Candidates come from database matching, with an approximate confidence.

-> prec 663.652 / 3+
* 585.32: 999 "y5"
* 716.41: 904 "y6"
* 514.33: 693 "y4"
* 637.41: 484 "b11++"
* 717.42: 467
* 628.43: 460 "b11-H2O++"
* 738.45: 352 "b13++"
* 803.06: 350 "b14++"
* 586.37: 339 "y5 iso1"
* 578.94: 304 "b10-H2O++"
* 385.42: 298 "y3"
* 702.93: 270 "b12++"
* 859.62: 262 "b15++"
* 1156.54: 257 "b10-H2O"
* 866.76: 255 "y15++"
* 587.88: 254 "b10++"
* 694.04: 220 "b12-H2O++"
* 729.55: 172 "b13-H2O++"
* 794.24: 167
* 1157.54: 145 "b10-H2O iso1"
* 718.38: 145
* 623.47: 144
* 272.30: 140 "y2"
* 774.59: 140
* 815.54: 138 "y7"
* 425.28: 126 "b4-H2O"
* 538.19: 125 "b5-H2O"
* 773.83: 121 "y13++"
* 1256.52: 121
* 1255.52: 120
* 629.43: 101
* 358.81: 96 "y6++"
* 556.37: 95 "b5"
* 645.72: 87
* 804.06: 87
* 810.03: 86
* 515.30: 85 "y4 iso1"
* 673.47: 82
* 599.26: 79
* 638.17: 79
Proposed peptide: EQNAIDKMDEVMAEIPR
Match probability: 50%
Alternative assignments: EQNALDKMDEVMAEIPR [50%]

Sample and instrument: Species in the dataset: Bathymodiolus thermophilus and Bathymodiolus azoricus. Recorded for this sample: material: gill tissue. Proteolytic enzyme: trypsin. Fragments were measured at unit resolution, so match them within 0.5 m/z.